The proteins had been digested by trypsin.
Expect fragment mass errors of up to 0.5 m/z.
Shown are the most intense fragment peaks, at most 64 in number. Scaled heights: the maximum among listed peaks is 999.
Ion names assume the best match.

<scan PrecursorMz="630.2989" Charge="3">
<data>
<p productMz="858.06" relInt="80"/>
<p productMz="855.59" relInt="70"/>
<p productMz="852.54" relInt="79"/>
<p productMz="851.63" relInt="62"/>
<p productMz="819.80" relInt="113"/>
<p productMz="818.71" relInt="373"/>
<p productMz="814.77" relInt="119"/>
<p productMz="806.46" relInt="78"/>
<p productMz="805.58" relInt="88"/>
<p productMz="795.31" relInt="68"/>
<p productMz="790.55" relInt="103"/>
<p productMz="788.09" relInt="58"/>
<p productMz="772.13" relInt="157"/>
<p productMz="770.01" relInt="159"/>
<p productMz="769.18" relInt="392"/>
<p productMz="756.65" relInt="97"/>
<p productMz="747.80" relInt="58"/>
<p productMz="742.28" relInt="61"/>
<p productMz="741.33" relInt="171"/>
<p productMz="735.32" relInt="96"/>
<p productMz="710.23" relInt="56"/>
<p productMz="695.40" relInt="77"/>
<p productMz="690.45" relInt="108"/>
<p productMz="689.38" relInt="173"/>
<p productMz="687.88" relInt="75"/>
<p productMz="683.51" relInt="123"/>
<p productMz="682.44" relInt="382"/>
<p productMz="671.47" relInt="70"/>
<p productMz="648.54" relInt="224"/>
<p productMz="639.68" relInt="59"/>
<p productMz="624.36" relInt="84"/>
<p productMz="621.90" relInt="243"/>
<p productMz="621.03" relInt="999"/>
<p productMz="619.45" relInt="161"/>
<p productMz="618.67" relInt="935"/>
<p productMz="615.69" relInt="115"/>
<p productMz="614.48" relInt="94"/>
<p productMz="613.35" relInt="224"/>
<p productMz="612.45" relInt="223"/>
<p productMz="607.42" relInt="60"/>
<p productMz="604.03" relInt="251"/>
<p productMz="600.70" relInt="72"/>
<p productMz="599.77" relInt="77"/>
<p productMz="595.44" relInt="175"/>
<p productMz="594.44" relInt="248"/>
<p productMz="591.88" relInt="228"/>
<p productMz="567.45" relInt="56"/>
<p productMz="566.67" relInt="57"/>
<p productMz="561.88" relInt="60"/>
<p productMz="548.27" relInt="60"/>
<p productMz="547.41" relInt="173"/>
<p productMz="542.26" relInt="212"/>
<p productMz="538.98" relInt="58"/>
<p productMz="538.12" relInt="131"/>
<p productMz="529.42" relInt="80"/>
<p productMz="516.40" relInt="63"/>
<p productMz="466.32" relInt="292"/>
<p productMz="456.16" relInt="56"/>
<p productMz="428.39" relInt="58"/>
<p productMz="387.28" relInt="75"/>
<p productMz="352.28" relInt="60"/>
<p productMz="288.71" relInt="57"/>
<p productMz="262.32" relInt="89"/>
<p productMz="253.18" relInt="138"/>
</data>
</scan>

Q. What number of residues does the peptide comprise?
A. 16 residues.

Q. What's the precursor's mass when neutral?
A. 1887.875 Da. Working: subtract the proton mass 1.00728 from the m/z, then multiply by 3.

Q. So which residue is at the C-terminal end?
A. R (arginine).

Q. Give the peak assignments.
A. y2 (262.32); y4 (466.32); b5 (542.26); y5 (594.44); precursor-H2O+++ (624.36); b11++ (648.54); b6 (689.38); y6 (741.33); y6 13C (742.28); b7 (790.55); b14-H2O++ (805.58); b14++ (814.77); y7 (855.59); b15++ (858.06)

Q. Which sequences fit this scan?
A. QITQAFTDENFQGFSR [almost certain]

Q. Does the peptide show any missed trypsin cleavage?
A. None were missed.

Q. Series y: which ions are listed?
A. y2, y4, y5, y6 and y7.